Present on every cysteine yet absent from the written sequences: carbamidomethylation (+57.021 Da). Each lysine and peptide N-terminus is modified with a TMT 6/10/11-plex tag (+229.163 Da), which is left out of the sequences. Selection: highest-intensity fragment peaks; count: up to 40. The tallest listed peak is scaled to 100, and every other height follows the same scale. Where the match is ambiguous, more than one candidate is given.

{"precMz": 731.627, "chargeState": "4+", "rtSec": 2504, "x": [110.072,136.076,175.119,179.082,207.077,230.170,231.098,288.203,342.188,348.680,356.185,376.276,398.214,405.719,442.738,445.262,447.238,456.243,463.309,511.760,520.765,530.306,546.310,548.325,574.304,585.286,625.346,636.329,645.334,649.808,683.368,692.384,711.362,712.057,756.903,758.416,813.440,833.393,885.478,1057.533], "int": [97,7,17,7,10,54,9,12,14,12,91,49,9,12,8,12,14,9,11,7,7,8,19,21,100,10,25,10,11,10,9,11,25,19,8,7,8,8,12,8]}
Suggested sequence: ASGEHVTEEEIESLM[Dioxidation]KDGDK (85%)
Formula: C114[13C]12H206N27[15N]3O46S; Calculated mass: 2922.4737 Da; Matched intensity: 74%; Bond coverage: 12 of 19; From protein: Troponin C, skeletal muscle (Tnnc2, P20801); Location: 122-141; Neutral mass: 2922.479 Da; Stretches of unproven order: A1-G3, S13-D17, G18-D19
Annotated peaks: 110.072 = imm(H), 230.170 = intact tag, 231.098 = TE internal, 356.185 = b5++, 376.276 = y1, 405.719 = b6++, 445.262 = b3, 447.238 = b7-H2O++, 456.243 = b7++, 511.760 = b8-H2O++, 520.765 = b8++, 546.310 = a4, 548.325 = y3, 574.304 = b4, 585.286 = b9++, 649.808 = b10++, 683.368 = a5, 692.384 = y8++, 711.362 = b5, 756.903 = y9++, 813.440 = y10++, 1057.533 = y14++

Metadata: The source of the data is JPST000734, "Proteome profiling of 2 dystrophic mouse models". Sample organism: Mus musculus. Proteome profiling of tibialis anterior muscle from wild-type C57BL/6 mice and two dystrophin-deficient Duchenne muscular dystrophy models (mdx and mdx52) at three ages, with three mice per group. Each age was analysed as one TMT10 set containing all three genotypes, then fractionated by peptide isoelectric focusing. Muscle cryosections lysed in SDS, filter-aided digestion with trypsin, TMT10plex labelling, IPG-IEF pH 3.7-4.9 peptide fractionation; nanoLC C18 with DMSO/formic acid gradient, Q Exactive data-dependent top-5 HCD. Recorded for this sample: strain: C57BL/6 background; material: tibialis anterior muscle; health: mixed: healthy and Duchenne muscular dystrophy models; time: 16 weeks of age; multiplexed genotypes: wild type, mdx, mdx52 (3 mice each); fraction: IEF fraction 35. The enzyme used for digestion was trypsin. Instrument: Q Exactive; fragmentation: HCD.